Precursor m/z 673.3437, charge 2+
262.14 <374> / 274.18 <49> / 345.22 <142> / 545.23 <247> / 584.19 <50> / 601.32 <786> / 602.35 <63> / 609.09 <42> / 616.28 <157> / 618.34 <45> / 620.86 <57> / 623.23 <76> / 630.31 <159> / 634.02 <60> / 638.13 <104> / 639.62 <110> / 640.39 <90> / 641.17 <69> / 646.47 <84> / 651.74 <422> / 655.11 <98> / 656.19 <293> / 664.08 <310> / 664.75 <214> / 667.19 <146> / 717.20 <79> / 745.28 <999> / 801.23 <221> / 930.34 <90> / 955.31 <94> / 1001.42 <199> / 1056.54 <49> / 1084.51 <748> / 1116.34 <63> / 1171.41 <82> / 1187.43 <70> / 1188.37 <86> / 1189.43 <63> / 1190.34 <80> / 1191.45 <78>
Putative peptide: [TMT6plex]-DAEAEPLESR (prob. 99%)
Mods: a TMT 6/10/11-plex tag on the N-terminus
Formula: C53[13C]4H93N14[15N]O22
Error: +0.3 ppm
Intensity explained: 64%
Backbone bonds with an ion: 8 of 9
Protein: Cyclin-dependent kinase-like 2 (Cdkl2, Q9QUK0)
Residues: 245-254
Organism: Mus musculus
Order taken from the database: P6-L7
Peak annotations: y2 (262.14), b1 (345.22), b3 (545.23), y5-17 (584.19), y5 (601.32), y5 isotope (602.35), b4 (616.28), precursor-18(2+) (664.08), b5 (745.28), y7 (801.23), y8 (930.34), b7 (955.31), y9 (1001.42), a8 (1056.54), b8 (1084.51), b9 (1171.41)

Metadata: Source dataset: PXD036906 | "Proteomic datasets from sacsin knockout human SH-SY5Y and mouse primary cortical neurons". Sample source (organism): Mus musculus. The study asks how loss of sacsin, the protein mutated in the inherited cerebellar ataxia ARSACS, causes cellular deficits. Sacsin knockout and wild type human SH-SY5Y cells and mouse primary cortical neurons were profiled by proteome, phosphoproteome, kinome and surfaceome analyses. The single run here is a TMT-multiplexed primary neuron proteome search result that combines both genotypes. Protease used: trypsin. Fragmentation mode: CID. MS2 resolution: low (0.5 m/z tolerance).